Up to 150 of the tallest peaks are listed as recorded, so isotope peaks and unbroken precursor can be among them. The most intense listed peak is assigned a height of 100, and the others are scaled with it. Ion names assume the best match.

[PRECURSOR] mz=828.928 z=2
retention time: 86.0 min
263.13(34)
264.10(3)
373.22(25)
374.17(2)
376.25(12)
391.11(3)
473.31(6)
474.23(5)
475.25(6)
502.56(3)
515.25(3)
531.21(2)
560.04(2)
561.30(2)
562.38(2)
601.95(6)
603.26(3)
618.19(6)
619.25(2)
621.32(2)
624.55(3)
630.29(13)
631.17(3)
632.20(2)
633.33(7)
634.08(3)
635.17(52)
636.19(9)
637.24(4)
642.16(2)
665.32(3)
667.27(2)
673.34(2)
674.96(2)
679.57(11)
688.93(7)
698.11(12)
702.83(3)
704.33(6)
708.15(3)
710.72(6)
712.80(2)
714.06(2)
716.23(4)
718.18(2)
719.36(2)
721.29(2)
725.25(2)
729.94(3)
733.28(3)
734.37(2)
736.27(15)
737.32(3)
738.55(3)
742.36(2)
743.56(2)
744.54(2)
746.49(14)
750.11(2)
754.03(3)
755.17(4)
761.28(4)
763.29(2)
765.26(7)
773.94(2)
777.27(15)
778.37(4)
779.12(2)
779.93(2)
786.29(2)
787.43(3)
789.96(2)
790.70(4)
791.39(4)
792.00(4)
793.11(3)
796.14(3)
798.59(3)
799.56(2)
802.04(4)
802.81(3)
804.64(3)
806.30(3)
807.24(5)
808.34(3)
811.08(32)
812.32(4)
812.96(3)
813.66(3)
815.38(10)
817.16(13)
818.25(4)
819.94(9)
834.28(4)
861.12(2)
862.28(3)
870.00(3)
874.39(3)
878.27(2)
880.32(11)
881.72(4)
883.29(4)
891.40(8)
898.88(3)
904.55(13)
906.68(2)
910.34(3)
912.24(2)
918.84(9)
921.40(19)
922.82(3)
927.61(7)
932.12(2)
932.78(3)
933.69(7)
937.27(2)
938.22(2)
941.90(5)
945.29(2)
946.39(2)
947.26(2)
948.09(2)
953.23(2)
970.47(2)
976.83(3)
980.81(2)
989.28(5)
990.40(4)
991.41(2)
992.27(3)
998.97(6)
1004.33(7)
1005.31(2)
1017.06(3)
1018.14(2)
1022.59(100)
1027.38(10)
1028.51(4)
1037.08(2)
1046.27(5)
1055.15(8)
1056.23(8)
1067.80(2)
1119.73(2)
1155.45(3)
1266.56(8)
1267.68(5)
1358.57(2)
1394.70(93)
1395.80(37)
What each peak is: 263.13 y2, 373.22 y3-H2O, 391.11 y3, 531.21 b3, 618.19 y5-NH3, 619.25 y5-NH3 M+1, 630.29 b4, 631.17 b4 M+1, 635.17 y5, 636.19 y5 M+1, 736.27 y6, 737.32 y6 M+1, 777.27 b5, 778.37 b5 M+1, 819.94 precursor-H2O^2, 834.28 b6, 862.28 y8-H2O, 880.32 y8, 921.40 b7, 1022.59 b8, 1027.38 y9, 1028.51 y9 M+1, 1266.56 b10, 1267.68 b10 M+1, 1394.70 b11, 1395.80 b11 M+1
First choice: [+229.1629]-SVDVFGSTPFQPF [confident]
Modifications: a TMT 6/10/11-plex tag on the N-terminus | Intensity explained: 49% | Protein match: BMP-2-inducible protein kinase (BMP2K, Q9NSY1) | Observed mass: 1655.841 Da | Order not fixed by the main ion series: S1-D3, P9-F10, P12-F13

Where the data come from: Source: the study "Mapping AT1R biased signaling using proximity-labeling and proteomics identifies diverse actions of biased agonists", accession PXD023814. The sample comes from Homo sapiens. Recorded for this sample: material: cells (streptavidin-enriched proximity-labeled proteins); genotype: doxycycline-inducible AT1R-APEX overexpression; extract: biotin-streptavidin enrichment; method: TMT multiplexed labeling, Orbitrap. Proteins were cut into peptides with trypsin. Fragmentation by CID. Fragment masses are of low resolution, good to about 0.5 m/z.